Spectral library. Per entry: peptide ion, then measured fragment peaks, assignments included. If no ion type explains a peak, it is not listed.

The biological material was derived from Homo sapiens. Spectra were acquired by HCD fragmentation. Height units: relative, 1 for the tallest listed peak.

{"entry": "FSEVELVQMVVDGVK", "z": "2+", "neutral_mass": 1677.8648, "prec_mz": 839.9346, "masses": [120.080, 129.102, 130.086, 147.112, 199.070, 201.122, 207.112, 211.106, 217.080, 217.096, 228.133, 229.117, 235.106, 243.132, 272.123, 298.137, 303.201, 316.148, 340.149, 342.201, 346.138, 358.158, 359.172, 364.148, 371.190, 418.229, 435.222, 458.239, 463.216, 517.296, 564.263, 574.246, 592.258, 616.363, 687.331, 705.342, 747.402, 857.449, 858.436, 875.460, 974.528, 1087.611, 1198.642, 1216.653, 1315.722, 1444.768], "heights": [0.51, 0.08, 0.08, 0.15, 0.15, 0.15, 0.22, 0.07, 0.12, 0.44, 0.07, 0.24, 0.25, 0.10, 0.06, 0.08, 0.40, 0.20, 0.06, 0.16, 0.82, 0.09, 0.13, 0.54, 0.08, 0.34, 0.17, 0.08, 0.19, 0.40, 0.07, 0.11, 0.14, 0.32, 0.09, 0.14, 0.47, 0.12, 0.38, 0.77, 1.00, 0.69, 0.11, 0.85, 0.27, 0.07], "annotation": ["immonium F", "y1-18", "y1-17", "y1", "int SE-18", "int EV-28", "a2", "int EV-18", "int SE", "b2-18", "int VQ", "int EV", "b2", "int EL", "int VDG", "int SEV-18", "y3", "int SEV", "int EVE-18", "int VEL", "b3-18", "int EVE", "int VQM", "b3", "int VVDG", "y4", "a4", "int VQMV", "b4", "y5", "a5", "b5-18", "b5", "y6", "b6-18", "b6", "y7", "y8-18", "y8-17", "y8", "y9", "y10", "y11-18", "y11", "y12", "y13"]}
Certainty: 99%

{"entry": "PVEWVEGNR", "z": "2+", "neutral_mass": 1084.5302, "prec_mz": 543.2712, "masses": [158.093, 159.092, 169.133, 175.119, 197.128, 201.123, 229.118, 272.134, 288.133, 298.118, 298.175, 308.159, 316.130, 326.171, 329.157, 346.182, 397.186, 415.197, 457.218, 458.197, 475.225, 484.254, 512.251, 574.294, 743.352, 760.371, 871.403, 889.413, 988.483], "heights": [0.01, 0.05, 1.00, 0.11, 0.43, 0.06, 0.05, 0.02, 0.02, 0.02, 0.01, 0.01, 0.05, 0.31, 0.04, 0.24, 0.02, 0.02, 0.01, 0.03, 0.23, 0.01, 0.07, 0.33, 0.02, 0.48, 0.11, 0.98, 0.26], "annotation": ["y1-17", "immonium W", "a2", "y1", "b2", "int VE-28", "int VE", "y2-17", "int EW-28", "int EW-18", "a3", "b3-18", "int EW", "b3", "y3-17", "y3", "int VEW-18", "int VEW", "y4-18", "y4-17", "y4", "a4", "b4", "y5", "y6-17", "y6", "y7-18", "y7", "y8"]}
Certainty: 99%